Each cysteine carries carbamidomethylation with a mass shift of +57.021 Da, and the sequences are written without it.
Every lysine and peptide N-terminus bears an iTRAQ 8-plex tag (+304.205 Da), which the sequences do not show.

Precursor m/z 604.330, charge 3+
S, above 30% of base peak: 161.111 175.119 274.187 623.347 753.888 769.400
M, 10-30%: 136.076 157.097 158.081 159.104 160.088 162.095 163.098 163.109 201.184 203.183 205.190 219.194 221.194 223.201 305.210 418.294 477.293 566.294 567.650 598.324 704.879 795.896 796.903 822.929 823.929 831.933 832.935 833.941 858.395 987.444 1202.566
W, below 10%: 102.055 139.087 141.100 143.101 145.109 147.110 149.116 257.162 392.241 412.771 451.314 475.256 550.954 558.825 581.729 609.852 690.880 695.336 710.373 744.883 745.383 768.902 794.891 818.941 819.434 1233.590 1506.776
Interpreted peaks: immonium E 102.055, immonium Y 136.076, y1 175.119, y2-NH3 257.162, y2 274.187, whole tag 305.210, b1 392.241, b2++ 412.771, b3++ 477.293, b4++ 558.825, y4 566.294, parent-H2O+++ 598.324, b5++ 623.347, y5 695.336, b6++ 704.879, y8++ 710.373, b7++ 769.400, b8++ 818.941, y6 858.395, y7 987.444
ID: SKEYEYEVR
Conf.: high, 99%
Next best: none
Chemical formula: C67[13C]14H127N19[15N]2O25 | Calculated mass: 1809.9722 Da | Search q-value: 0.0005 | Protein match: ABC transporter domain-containing protein (PHATRDRAFT_27838, B7G0T6) | Location: 808-816

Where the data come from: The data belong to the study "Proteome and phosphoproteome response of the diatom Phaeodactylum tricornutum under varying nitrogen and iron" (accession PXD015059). In terms of species, the sample is from Phaeodactylum tricornutum. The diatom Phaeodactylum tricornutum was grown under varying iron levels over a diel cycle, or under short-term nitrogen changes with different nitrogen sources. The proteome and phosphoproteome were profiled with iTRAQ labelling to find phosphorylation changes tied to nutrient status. The sample: material: cells. The proteins underwent trypsin digestion. Note that the instrument was LTQ Orbitrap Velos.